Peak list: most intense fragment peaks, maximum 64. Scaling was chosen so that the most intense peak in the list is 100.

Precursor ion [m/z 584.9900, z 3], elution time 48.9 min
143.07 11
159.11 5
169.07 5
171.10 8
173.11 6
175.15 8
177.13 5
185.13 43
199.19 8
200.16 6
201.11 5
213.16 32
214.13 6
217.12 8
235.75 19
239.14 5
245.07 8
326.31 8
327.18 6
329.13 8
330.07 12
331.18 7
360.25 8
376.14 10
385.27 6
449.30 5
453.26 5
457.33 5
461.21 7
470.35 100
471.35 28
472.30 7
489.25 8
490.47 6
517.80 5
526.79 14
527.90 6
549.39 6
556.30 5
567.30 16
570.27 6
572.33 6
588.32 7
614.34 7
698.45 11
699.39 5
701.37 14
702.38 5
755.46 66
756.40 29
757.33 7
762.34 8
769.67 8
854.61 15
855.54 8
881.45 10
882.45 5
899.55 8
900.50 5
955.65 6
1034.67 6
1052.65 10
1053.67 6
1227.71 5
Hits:
1. LVIMDEPTVGLDPVVR - 99%
Formula: C78H133N19O24S
Cleavages seen: 11 of 15
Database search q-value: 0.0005
Species: Ruminiclostridium cellulolyticum
Neutral mass: 1751.948 Da
Explained peaks:
175.15	y1
185.13	a2
213.16	b2
235.75	y4^2
326.31	b3
457.33	b4
470.35	y4
471.35	y4 isotope
517.80	y10-18^2
526.79	y10^2
567.30	y5-18
572.33	b5
698.45	y6
699.39	y6 isotope
701.37	b6
702.38	b6 isotope
755.46	y7
756.40	y7 isotope
854.61	y8
855.54	y8 isotope
881.45	b8-18
882.45	b8-18 isotope
899.55	b8
900.50	b8 isotope
955.65	y9
1034.67	y10-18
1052.65	y10
1053.67	y10 isotope

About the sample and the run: The proteins were cleaved with trypsin. Data were collected with HCD fragmentation on LTQ Orbitrap Elite. Fragment tolerance: 0.5 m/z.